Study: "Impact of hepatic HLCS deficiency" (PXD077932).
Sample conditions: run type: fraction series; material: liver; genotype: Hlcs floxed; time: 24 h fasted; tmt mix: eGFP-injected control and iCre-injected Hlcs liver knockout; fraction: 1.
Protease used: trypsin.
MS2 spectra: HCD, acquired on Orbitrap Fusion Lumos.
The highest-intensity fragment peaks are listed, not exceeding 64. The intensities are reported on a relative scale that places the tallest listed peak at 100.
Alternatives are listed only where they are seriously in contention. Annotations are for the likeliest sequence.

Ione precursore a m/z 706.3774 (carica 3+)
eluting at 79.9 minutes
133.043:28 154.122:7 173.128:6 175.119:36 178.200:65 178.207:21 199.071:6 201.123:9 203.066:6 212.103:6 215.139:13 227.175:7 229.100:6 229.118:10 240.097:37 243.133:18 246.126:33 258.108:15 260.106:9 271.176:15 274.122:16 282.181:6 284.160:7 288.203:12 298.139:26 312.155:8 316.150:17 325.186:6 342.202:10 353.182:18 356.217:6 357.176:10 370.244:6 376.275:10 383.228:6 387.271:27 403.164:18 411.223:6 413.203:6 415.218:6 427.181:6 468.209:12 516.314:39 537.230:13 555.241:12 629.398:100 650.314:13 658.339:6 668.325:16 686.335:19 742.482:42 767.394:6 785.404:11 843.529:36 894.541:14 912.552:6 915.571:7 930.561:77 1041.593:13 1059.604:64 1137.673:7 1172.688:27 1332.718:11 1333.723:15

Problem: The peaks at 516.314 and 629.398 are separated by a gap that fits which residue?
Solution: The distance between the peaks is 113.084, which fits the residue mass of leucine or isoleucine (L/I), 113.084.

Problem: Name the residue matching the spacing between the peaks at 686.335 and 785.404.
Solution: The separation is 99.069, consistent with valine (V) at residue mass 99.068.

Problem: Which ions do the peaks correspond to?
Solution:
175.119 y1
288.203 y2
387.271 y3
516.314 y4
629.398 y5
742.482 y6
843.529 y7
930.561 y8
1059.604 y9
1172.688 y10
1332.718 y11
258.108 b2
686.335 b6
785.404 b7
271.176 y2-NH3
370.244 y3-NH3
912.552 y8-H2O
1041.593 y9-H2O
240.097 b2-H2O
353.182 b3-H2O
468.209 b4-H2O
555.241 b5-H2O
668.325 b6-H2O
767.394 b7-H2O
658.339 a6
173.128 int SL-CO
201.123 int SL
203.066 int DS
215.139 int TI
227.175 int IL
229.118 int LD
243.133 int LE
246.126 int C[+57.0215]L-CO
260.106 int VC[+57.0215]
274.122 int C[+57.0215]L
298.139 int LDS-H2O
316.150 int LDS
342.202 int LEV
356.217 int ILE
357.176 int QLD
403.164 int C[+57.0215]LE
415.218 int DSLV
133.043 Imm-C(cam)
1333.723 y11 iso1

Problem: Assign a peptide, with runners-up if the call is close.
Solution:
1) EQLDSLVC[+57.0215]LESTILEVLR [very high, 99%]

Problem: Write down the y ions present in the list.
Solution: y1, y2, y3, y4, y5, y6, y7, y8, y9, y10 and y11.